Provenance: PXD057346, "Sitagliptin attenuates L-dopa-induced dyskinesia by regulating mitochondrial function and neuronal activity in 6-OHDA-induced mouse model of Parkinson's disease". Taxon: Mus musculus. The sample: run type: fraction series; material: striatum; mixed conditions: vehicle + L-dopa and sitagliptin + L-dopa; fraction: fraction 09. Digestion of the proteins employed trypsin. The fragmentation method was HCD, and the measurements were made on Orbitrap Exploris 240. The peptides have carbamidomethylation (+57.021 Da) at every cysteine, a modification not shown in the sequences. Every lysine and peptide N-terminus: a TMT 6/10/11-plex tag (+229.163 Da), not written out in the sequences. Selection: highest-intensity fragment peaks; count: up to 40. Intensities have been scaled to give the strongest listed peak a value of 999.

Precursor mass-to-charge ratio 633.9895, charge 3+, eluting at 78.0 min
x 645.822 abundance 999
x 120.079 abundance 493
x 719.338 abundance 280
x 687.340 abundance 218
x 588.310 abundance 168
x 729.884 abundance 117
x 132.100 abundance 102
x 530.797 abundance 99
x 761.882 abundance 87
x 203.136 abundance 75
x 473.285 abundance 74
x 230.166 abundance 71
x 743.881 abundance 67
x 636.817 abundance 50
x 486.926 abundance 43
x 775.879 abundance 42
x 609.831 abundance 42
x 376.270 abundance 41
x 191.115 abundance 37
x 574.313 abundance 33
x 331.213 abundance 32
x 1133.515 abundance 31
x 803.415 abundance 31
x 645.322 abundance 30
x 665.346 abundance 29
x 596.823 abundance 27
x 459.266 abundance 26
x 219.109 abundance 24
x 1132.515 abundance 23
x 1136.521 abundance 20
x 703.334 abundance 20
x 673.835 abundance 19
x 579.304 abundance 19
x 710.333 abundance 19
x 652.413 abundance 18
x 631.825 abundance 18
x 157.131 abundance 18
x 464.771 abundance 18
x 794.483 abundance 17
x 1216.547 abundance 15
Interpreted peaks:
- y1 +L, 132.100
- y2 +A, 203.136
- b1 +T, 331.213
- b2 +Q, 459.266
- b3 +E, 588.310
- b4(2+) +K, 473.285
- b5(2+) +D, 530.797
- b7(2+) +DD, 645.822
- b8(2+) +M[Oxidation], 719.338
- b9(2+) +L, 775.879
- b4-NH3(2+), 464.771
- b6-H2O(2+), 579.304
- b7-H2O(2+), 636.817
- b8-H2O(2+), 710.333
- int FA-CO, 191.115
- int FA, 219.109
- int KDDD, 703.334
- imm. F, 120.079
- cleaved tag, 230.166
Candidate peptides:
1. TQEKDDDM[Oxidation]LFAL, probability 99%
Modified residues: oxidation on M8 | Chemical formula: C77[13C]8H136N16[15N]2O28S | Monoisotopic mass: 1898.9701 Da | Precursor error: -12.3 ppm | Intensity explained: 74% | Bonds covered: 10 of 11 | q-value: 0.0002 | Taxon: Mus musculus | Order taken from the database: none